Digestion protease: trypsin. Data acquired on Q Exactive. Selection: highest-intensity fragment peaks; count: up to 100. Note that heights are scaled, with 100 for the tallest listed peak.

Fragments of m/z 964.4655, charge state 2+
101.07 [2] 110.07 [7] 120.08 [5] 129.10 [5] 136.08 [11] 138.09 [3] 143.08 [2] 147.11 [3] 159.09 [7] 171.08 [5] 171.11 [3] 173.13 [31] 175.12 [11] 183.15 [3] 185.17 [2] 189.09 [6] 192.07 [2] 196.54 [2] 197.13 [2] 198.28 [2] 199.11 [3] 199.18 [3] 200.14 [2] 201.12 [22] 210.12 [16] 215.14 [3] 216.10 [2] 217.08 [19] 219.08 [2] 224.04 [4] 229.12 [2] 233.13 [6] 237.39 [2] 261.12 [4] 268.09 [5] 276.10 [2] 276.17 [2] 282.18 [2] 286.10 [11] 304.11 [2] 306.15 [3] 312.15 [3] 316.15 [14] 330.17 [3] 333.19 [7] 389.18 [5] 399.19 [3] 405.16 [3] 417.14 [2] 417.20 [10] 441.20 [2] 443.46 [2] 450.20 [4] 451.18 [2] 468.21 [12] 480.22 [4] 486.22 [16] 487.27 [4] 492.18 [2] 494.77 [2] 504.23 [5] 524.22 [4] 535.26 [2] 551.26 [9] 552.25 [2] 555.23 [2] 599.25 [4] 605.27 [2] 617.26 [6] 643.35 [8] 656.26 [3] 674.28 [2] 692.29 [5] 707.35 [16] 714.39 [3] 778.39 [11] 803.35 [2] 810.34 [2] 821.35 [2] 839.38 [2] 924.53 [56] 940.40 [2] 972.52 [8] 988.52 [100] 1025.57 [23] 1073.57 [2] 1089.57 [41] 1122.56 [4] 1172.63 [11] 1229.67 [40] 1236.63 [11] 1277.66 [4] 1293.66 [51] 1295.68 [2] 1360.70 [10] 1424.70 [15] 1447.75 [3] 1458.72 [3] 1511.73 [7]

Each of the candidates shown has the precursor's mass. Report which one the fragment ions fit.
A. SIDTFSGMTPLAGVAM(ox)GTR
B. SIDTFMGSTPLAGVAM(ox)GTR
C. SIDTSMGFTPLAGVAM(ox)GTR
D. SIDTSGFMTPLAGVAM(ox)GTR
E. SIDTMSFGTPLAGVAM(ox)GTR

Which one? C, SIDTSMGFTPLAGVAM(ox)GTR. Matched b and y ions by option: 15 for A, 15 for B, 20 for C, 17 for D and 16 for E.

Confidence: firm
Fragment annotation: 120.08 imm F, 171.08 int TS-H2O, 171.11 int VA, 173.13 a2, 175.12 y1, 189.09 int TS, 199.11 int TP, 201.12 b2, 217.08 int DT, 219.08 int SM, 229.12 int ID, 276.17 y2, 282.18 int PLA, 286.10 int DTS-H2O, 304.11 int DTS, 306.15 int GFT, 316.15 b3, 333.19 y3, 399.19 b4-H2O, 417.20 b4, 480.22 y4, 486.22 b5-H2O, 487.27 y5-CH4SO, 494.77 y10^2, 504.23 b5, 551.26 y5, 617.26 b6-H2O, 643.35 y7-CH4SO, 674.28 b7-H2O, 692.29 b7, 707.35 y7, 714.39 y8-CH4SO, 778.39 y8, 821.35 b8-H2O, 924.53 y10-CH4SO, 940.40 b9, 988.52 y10, 1025.57 y11-CH4SO, 1089.57 y11, 1229.67 y13-CH4SO, 1236.63 y12, 1293.66 y13, 1360.70 y14-CH4SO, 1424.70 y14, 1447.75 y15-CH4SO, 1511.73 y15